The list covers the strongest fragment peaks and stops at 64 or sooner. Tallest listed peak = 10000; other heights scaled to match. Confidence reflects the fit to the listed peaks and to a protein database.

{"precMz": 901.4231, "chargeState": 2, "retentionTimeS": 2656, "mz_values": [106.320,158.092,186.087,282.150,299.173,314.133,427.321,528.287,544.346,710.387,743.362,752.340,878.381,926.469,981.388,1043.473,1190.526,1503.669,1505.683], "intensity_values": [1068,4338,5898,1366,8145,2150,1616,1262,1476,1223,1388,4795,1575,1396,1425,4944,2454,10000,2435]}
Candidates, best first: {"NALPSEFGGEGSQAYFK": "probable"}
Elemental formula: C81H116N20O27 | Explained intensity: 79% | Backbone bonds with an ion: 6 of 16 | Protein: Protein-export membrane protein SecG (secG, Q181T4) | Protein's organism: Clostridioides difficile | Observed mass: 1800.832 Da | Order taken from the database: N1-A2, P4-E6, G8-G11, S12-Q13, A14-K17
Fragment assignments: y14 1503.67, b3 299.17, b2 186.09, y10 1043.47, y14(2+) 752.34, a2 158.09, y11 1190.53, int. PSE 314.13, y6 743.36, b3-NH3 282.15, y4 528.29

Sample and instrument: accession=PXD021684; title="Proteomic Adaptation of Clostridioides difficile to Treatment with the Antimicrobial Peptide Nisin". The biological source of the sample is Clostridioides difficile 630. Sample conditions: strain: 630Δerm; genotype: wild type; material: cells; medium: brain heart infusion; treatment: none (control, before nisin); time: 0 min; extract: membrane fraction; method: Q Exactive, top10 DDA. The protein sample was treated with trypsin for digestion. Fragmentation was done with HCD.